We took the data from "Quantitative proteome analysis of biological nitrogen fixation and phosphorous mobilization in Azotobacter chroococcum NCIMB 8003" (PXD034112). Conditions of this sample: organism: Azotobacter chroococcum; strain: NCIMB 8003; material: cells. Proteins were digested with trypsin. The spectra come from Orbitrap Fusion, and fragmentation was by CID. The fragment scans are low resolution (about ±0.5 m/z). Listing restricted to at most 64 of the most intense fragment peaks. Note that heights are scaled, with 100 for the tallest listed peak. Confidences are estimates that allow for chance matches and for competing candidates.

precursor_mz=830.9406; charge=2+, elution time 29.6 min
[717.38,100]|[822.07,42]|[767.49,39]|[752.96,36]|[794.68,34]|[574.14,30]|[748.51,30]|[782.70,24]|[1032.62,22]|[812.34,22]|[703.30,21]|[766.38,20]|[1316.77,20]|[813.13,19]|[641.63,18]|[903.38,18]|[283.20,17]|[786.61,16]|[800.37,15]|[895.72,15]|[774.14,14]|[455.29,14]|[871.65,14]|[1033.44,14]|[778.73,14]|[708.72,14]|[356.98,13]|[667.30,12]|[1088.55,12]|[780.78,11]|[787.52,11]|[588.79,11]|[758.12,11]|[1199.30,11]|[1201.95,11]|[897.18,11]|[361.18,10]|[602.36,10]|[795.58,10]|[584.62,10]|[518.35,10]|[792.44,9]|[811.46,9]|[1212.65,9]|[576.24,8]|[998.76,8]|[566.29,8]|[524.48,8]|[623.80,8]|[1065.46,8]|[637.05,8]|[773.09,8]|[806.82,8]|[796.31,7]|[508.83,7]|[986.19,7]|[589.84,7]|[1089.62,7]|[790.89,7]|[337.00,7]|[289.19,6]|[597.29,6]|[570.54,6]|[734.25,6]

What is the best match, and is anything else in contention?
GVSQSLGHHIANDAVR (very strong)

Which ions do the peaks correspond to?
precursor-H2O^2 = 822.07; y14^2 = 752.96; y5 = 574.14; b8-H2O = 748.51; y9 = 1032.62; b8 = 766.38; b13 = 1316.77; b9 = 903.38; y8 = 895.72; y9+i = 1033.44

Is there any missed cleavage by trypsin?
Zero.

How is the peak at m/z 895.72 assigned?
The m/z 895.72 peak is y8, meaning the last 8 residues (HIANDAVR), charge 1+.

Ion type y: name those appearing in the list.
y5, y8, y9 and y14.

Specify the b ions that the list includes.
b8, b9 and b13.